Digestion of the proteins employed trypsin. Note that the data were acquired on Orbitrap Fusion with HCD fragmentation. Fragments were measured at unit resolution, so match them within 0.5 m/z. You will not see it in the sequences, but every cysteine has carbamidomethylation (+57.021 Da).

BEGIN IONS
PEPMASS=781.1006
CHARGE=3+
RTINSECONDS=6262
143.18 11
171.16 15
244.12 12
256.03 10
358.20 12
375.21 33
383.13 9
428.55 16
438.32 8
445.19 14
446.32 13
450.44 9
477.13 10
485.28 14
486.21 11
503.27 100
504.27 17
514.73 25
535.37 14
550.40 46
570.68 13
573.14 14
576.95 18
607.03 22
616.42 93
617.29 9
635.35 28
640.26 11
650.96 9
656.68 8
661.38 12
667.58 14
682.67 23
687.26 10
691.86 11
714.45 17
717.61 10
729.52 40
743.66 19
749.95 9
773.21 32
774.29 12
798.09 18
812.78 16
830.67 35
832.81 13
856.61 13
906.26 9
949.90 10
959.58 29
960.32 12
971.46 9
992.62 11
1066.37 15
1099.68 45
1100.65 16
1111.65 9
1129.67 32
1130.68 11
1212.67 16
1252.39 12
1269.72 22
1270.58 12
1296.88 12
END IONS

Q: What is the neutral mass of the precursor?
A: By the relation M = (m/z − 1.00728) × 3, M is 2340.280 Da.

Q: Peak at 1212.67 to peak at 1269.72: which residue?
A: The gap comes to 57.05. The residue that fits is glycine (G), residue mass 57.02.

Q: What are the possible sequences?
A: RLPFAEAADGALGIETLLGASLR 0.99

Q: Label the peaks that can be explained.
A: y3 at 375.21, y4 at 446.32, y5-H2O at 485.28, y5 at 503.27, y5 13C at 504.27, b10^2 at 514.73, b11^2 at 550.40, b12^2 at 607.03, y6 at 616.42, y6 13C at 617.29, b13^2 at 635.35, b14^2 at 691.86, b6 at 714.45, y7 at 729.52, y15^2 at 743.66, b16-H2O^2 at 798.09, y8 at 830.67, b8 at 856.61, y9 at 959.58, b9 at 971.46, b11 at 1099.68, b11 13C at 1100.65, y11-H2O at 1111.65, y11 at 1129.67, y11 13C at 1130.68, b12 at 1212.67, b13 at 1269.72, b13 13C at 1270.58

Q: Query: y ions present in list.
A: y3, y4, y5, y6, y7, y8, y9, y11 and y15.

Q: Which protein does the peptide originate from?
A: Dihydroorotase (BK022_24310, A0A1S1P0F7), residues 319 to 341 (shared; other genes: 1).

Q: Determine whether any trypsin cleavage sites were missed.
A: 1, C-terminal to R1.

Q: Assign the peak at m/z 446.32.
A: What appears at m/z 446.32 is y4, namely the last 4 residues (ASLR), charge 1+.